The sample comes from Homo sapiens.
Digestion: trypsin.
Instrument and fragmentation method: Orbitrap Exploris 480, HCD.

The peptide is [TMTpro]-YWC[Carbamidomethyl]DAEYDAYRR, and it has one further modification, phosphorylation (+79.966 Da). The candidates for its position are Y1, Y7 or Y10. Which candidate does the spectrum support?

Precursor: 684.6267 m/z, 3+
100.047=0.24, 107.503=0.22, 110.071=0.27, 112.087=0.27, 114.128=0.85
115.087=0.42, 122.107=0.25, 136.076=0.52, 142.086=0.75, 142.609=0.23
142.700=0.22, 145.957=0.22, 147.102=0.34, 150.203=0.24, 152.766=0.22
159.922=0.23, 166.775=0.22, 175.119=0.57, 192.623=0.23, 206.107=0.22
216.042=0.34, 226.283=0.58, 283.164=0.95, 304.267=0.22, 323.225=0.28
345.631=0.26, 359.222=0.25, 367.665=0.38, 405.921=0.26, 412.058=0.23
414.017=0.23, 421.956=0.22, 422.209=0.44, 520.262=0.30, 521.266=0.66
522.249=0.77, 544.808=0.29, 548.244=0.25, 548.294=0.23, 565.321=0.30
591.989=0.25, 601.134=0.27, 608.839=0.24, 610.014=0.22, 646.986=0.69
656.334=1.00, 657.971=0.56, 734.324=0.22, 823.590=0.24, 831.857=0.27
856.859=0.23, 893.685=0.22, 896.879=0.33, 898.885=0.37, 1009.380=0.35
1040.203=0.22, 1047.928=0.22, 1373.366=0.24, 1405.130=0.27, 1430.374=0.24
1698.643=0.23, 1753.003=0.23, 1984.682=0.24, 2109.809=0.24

The answer is Y1, corresponding to [TMTpro]-Y[Phospho]WC[Carbamidomethyl]DAEYDAYRR. The evidence from y6^2+ at 422.209, y8^2+ at 522.249 and b4 at 1009.380 fits Y1 and not Y7. A fit to y4^2+ at 283.164, y6^2+ at 422.209 and y8^2+ at 522.249 is obtained with Y1 and not with Y10.

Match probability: 99%
Fragment annotation: Imm-R-NH3 112.09; Imm-Y 136.08; y1 175.12; Imm-Y(ph) 216.04; y4^2+ 283.16; y6^2+ 422.21; y8^2+ 522.25; b1 548.24; y4-NH3 548.29; y4 565.32; b2 734.32; b4 1009.38